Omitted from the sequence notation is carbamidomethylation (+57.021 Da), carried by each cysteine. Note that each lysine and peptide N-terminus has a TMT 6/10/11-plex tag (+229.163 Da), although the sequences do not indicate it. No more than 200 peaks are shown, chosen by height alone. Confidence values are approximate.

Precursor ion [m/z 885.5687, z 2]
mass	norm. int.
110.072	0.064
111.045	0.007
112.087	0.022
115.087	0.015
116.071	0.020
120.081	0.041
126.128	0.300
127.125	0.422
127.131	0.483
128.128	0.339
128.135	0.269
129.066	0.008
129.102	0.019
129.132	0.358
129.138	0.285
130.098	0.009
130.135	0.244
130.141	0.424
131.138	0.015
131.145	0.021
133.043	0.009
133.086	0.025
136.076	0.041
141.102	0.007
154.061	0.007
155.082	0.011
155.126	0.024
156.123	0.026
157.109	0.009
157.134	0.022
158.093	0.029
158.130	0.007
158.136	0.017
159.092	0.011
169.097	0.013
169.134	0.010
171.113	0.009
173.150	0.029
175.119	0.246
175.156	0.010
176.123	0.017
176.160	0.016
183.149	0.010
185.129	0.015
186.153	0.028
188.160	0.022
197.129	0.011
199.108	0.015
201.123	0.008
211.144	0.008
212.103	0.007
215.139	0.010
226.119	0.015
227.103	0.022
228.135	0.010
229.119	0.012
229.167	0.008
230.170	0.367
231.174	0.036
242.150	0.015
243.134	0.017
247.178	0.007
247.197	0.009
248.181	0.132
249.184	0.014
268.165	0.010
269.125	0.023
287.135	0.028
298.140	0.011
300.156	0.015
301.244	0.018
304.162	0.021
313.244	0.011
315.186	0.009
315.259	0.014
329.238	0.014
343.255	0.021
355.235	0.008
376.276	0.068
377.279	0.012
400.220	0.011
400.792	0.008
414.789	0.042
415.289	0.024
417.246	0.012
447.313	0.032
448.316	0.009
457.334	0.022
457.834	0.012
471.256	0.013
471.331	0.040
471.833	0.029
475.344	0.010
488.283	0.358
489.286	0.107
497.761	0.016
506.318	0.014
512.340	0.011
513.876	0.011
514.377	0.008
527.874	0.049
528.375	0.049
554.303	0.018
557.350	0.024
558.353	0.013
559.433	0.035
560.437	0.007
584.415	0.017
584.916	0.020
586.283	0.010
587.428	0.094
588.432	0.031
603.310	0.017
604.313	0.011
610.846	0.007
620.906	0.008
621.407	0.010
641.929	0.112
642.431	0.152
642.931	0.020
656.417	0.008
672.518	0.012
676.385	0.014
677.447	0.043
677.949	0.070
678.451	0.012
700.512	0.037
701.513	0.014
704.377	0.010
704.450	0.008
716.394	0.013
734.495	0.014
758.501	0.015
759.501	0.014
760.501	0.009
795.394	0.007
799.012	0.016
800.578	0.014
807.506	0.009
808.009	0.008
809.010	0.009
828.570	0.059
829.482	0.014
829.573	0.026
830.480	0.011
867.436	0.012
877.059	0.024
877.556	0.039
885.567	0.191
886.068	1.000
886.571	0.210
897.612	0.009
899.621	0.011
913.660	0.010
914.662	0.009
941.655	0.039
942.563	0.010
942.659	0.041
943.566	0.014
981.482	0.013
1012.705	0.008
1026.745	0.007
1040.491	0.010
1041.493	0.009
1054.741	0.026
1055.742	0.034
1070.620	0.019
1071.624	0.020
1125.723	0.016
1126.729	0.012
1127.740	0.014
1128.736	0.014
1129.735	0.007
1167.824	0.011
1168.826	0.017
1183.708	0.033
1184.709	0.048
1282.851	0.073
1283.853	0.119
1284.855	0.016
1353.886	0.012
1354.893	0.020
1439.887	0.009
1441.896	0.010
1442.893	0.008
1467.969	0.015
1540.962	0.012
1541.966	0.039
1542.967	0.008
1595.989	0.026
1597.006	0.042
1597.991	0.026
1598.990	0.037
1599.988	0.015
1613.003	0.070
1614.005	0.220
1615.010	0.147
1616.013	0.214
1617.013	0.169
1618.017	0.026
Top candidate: KLQIILDALER (confident)
Molecular formula: C75[13C]8H146N18[15N]2O21; Intensity explained: 59%; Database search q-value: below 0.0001; Protein: Cold shock protein (Synpcc7942_1911, Q31LX8); Organism: Synechococcus elongatus; Neutral mass: 1769.123 Da; Residues the ladder does not order: none
Annotated peaks: 112.09 = Imm-R-NH3 | 126.13 = reporter | 127.13 = reporter | 127.13 = reporter | 128.13 = reporter | 128.14 = reporter | 129.13 = reporter | 129.14 = reporter | 130.14 = reporter | 130.14 = reporter | 131.14 = reporter | 131.15 = reporter | 157.11 = y1-H2O | 158.09 = y1-NH3 | 175.12 = y1 | 176.12 = y1 M+1 | 230.17 = whole tag | 231.17 = whole tag M+1 | 287.14 = y2-NH3 | 300.16 = int(LDA) | 304.16 = y2 | 355.24 = int(LQI) | 400.22 = y3-NH3 | 417.25 = y3 | 471.26 = y4-NH3 | 488.28 = y4 | 489.29 = y4 M+1 | 527.87 = b5^2 | 528.38 = b5^2 M+1 | 559.43 = a1 | 560.44 = a1 M+1 | 584.42 = b6^2 | 584.92 = b6^2 M+1 | 586.28 = y5-NH3 | 587.43 = b1 | 588.43 = b1 M+1 | 603.31 = y5 | 604.31 = y5 M+1 | 641.93 = b7^2 | 642.43 = b7^2 M+1 | 642.93 = b7^2 M+2 | 672.52 = a2 | 677.45 = b8^2 | 677.95 = b8^2 M+1 | 678.45 = b8^2 M+2 | 700.51 = b2 | 701.51 = b2 M+1 | 716.39 = y6 | 800.58 = a3 | 828.57 = b3 | 829.48 = y7 | 829.57 = b3 M+1 | 830.48 = y7 M+1 | 877.06 = precursor-NH3^2 | 877.56 = precursor-NH3^2 M+1 | 885.57 = precursor^2 | 913.66 = a4 | 914.66 = a4 M+1 | 941.66 = b4 | 942.56 = y8 | 942.66 = b4 M+1 | 1026.75 = a5 | 1054.74 = b5 | 1055.74 = b5 M+1 | 1070.62 = y9 | 1071.62 = y9 M+1 | 1167.82 = b6 | 1183.71 = y10 | 1184.71 = y10 M+1 | 1282.85 = b7 | 1353.89 = b8

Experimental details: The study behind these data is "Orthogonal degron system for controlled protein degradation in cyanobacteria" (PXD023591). The sample material stems from Synechococcus elongatus PCC 7942 = FACHB-805. Conditions of this sample: strain: PCC 7942; method: TMT labelling, nanoLC-MS/MS Q Exactive HF-X, HCD DDA; mixed conditions: uninduced, 2 h induced, 4 h induced degron system (3 replicates each). The sample was digested using trypsin.